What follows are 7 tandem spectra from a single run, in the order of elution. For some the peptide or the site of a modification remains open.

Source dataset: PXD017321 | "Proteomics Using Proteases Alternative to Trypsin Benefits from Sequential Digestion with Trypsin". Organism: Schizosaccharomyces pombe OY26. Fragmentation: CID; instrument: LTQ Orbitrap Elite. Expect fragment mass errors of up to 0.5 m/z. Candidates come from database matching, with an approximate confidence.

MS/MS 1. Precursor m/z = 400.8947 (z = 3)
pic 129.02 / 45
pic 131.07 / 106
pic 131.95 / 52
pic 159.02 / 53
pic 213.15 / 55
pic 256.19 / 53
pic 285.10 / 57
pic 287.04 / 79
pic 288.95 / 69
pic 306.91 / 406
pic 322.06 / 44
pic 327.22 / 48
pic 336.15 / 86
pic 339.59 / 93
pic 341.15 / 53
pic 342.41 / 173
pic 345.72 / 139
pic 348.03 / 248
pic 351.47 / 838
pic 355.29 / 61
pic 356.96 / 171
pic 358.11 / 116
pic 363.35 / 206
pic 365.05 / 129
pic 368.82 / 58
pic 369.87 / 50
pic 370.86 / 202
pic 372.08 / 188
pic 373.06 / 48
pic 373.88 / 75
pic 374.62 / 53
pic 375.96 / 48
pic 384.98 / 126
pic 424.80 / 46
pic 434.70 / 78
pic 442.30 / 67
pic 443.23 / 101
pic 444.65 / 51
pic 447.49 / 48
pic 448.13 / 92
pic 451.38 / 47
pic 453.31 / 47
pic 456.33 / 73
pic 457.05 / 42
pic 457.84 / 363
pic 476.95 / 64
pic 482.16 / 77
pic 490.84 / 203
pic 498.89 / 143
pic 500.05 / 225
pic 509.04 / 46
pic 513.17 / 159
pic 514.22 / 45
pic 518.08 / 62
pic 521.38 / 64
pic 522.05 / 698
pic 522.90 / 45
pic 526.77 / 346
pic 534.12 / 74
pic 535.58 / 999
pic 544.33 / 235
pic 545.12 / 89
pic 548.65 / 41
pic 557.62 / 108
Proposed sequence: SAKRPEKSNAI
Confidence in the match: very strong
Modifications: none; Mass error: +0.0 ppm; Cleavage: one end was not made by the enzyme
Annotated peaks: 131.07: a2, 159.02: b2, 443.23: b4, 457.84: y8^2, 490.84: b9-18^2, 500.05: b9^2, 522.05: y9^2, 535.58: b10^2, 557.62: y10^2

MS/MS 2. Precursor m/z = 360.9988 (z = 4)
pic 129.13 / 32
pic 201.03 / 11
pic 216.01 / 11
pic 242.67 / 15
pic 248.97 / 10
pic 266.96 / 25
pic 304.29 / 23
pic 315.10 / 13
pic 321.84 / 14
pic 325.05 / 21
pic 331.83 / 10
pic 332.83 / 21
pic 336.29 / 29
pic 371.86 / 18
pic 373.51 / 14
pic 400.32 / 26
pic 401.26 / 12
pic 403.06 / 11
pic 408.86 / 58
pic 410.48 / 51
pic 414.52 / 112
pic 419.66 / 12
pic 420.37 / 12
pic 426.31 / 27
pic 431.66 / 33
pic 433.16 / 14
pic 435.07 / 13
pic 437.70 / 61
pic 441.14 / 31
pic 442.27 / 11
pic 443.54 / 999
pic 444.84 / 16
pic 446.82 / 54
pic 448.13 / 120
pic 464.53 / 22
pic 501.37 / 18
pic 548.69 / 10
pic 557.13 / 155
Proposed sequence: LSKGKKGIKKRVV
Confidence in the match: very strong
Modifications: none; Mass error: -0.2 ppm; Cleavage: one end was not made by the enzyme
Annotated peaks: 400.32: y7^2, 414.52: y11^3, 443.54: y12^3, 464.53: y8^2, 557.13: y10^2

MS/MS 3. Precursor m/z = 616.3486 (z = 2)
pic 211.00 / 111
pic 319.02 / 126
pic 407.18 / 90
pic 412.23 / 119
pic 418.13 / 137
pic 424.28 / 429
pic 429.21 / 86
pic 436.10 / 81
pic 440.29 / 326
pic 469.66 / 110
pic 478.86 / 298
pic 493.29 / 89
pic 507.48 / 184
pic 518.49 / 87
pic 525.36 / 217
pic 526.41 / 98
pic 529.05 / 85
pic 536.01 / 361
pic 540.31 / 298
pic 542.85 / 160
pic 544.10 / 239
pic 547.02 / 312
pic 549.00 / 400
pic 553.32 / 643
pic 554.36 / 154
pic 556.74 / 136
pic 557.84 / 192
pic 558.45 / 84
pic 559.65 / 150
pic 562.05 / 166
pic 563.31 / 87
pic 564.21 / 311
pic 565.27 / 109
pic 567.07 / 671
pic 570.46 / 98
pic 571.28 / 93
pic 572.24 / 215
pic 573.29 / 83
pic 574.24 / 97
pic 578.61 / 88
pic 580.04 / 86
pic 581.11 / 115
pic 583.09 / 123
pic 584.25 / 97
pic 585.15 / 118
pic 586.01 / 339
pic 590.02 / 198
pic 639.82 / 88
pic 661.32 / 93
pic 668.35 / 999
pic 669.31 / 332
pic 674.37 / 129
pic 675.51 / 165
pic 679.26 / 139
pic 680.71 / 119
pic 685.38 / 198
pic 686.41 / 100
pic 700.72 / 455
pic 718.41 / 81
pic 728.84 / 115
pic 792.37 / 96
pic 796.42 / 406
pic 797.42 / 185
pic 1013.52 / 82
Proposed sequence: ARIVIDKC[Carbamidomethyl]GTV
Confidence in the match: strong
Modifications: carbamidomethylation on C8; Mass error: +5.8 ppm; Cleavage: one end was not made by the enzyme
Annotated peaks: 211.00: b2-17, 412.23: a4, 418.13: y4-18, 436.10: y4, 440.29: b4, 525.36: a5, 553.32: b5, 554.36: b5+i, 564.21: y5, 565.27: y5+i, 668.35: b6, 669.31: b6+i, 679.26: y6, 792.37: y7, 796.42: b7, 797.42: b7+i, 1013.52: b9

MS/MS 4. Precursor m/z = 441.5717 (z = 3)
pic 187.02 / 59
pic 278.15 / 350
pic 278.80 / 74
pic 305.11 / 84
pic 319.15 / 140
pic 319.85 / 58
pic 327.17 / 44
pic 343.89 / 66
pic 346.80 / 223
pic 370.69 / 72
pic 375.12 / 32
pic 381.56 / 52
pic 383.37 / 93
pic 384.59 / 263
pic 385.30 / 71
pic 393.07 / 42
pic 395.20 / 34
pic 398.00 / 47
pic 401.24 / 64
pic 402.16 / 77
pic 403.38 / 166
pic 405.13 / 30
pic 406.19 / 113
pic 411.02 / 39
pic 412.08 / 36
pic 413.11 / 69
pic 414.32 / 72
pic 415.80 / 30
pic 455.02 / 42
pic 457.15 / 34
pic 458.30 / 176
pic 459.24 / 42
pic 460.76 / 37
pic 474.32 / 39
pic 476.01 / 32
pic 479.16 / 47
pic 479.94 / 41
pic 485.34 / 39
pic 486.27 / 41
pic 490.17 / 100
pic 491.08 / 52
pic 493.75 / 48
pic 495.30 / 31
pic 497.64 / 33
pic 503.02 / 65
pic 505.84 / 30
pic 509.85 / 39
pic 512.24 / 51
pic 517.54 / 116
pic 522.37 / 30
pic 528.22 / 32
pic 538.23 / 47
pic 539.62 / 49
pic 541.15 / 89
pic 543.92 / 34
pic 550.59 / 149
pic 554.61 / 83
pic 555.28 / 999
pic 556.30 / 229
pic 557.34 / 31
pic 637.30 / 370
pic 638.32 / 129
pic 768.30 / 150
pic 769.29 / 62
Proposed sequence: DVERHMPGLIR
Confidence in the match: very strong
Modifications: none; Mass error: +0.6 ppm; Cleavage: one end was not made by the enzyme
Annotated peaks: 278.15: y5^2, 319.15: b5^2, 384.59: b6^2, 401.24: y3, 403.38: y10^3 or y7-18^2, 458.30: y4, 459.24: y4+i, 490.17: y8^2, 554.61: y9^2, 637.30: b5, 638.32: b5+i, 768.30: b6, 769.29: b6+i

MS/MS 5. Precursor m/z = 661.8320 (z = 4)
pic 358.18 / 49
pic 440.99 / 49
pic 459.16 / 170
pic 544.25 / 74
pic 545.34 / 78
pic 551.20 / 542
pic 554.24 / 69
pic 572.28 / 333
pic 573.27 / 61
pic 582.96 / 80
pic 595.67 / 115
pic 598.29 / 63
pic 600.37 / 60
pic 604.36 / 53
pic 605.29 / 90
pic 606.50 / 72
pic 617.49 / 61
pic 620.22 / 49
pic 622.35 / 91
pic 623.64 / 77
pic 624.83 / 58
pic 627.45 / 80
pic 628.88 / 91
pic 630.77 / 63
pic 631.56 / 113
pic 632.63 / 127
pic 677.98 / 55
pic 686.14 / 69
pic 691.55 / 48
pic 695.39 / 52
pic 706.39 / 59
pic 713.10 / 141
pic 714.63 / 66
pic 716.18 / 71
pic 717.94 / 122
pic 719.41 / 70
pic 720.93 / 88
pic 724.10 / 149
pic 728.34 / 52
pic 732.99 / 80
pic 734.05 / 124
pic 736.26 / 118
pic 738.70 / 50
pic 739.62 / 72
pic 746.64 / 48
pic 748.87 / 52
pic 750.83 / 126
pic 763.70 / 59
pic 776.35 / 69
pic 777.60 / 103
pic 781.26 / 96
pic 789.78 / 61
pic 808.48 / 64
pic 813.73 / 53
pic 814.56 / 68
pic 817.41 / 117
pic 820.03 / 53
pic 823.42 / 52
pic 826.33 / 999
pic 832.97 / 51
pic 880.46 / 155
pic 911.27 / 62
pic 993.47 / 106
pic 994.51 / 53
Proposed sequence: DIAHAPFAGLPSSGEKSHTRIEHW picked at isotope +1
Confidence in the match: very strong
Modifications: none
Annotated peaks: 551.20: y14^3, 605.29: b6, 631.56: y17^3, 632.63: b13^2, 734.05: y12^2, 777.60: y13^2, 826.33: y14^2, 880.46: b9, 993.47: b10, 994.51: b10+i

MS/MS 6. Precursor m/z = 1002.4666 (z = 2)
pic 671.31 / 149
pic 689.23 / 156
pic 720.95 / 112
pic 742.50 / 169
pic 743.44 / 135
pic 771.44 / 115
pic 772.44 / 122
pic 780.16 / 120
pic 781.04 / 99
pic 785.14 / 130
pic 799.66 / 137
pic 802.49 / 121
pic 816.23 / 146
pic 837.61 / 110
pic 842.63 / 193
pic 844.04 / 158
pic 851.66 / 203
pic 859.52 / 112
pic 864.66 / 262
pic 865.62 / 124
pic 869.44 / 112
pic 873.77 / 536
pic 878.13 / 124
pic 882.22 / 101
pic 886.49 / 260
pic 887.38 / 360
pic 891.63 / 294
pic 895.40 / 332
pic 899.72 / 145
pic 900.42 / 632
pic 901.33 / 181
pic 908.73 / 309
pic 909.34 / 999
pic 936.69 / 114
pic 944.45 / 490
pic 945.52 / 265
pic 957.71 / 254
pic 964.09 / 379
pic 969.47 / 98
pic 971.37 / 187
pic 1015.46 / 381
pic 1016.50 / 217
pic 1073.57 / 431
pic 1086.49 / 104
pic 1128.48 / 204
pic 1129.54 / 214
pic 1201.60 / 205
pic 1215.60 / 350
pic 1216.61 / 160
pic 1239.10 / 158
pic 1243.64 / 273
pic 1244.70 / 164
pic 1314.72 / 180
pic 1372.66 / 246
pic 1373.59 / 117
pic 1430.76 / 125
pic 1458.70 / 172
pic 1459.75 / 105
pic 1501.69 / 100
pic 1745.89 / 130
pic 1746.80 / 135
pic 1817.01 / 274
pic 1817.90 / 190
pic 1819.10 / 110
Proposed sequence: DSIEEDIKRENETGEAPA picked at isotope +1
Confidence in the match: very strong
Modifications: none
Annotated peaks: 671.31: b6-18, 689.23: b6, 802.49: b7, 873.77: b15^2, 909.34: b16^2, 944.45: y17^2, 957.71: b17^2, 1073.57: y10, 1086.49: b9, 1201.60: y11, 1215.60: b10, 1216.61: b10+i, 1314.72: y12, 1458.70: b12, 1459.75: b12+i, 1745.89: b15, 1746.80: b15+i, 1817.01: b16, 1817.90: b16+i

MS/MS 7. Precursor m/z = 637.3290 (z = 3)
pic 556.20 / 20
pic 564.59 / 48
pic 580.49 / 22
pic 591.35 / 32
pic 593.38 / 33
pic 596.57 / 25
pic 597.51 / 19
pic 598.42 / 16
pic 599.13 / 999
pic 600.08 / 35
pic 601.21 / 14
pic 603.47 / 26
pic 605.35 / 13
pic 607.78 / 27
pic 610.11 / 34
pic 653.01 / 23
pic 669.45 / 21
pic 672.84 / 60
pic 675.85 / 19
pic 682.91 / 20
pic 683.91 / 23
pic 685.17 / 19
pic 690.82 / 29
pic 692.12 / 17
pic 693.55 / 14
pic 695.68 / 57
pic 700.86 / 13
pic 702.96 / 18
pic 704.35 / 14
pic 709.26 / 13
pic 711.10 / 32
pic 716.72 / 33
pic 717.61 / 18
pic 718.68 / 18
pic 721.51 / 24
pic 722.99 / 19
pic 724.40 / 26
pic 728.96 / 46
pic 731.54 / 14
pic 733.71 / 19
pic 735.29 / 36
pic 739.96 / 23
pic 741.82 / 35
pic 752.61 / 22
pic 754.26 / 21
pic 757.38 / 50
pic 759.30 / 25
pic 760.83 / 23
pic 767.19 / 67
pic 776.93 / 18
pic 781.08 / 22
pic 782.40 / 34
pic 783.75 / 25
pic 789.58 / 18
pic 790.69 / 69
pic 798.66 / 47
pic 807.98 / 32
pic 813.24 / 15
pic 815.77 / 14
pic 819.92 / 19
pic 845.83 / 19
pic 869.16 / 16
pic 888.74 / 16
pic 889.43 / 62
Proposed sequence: DRHFLLPSNRLYTYN picked at isotope +1
Confidence in the match: very weak
Close rivals: DRHFLLPSN[Deamidated]RLYTYN, very weak
Annotated peaks (best match): 599.13: y14^3, 782.40: b6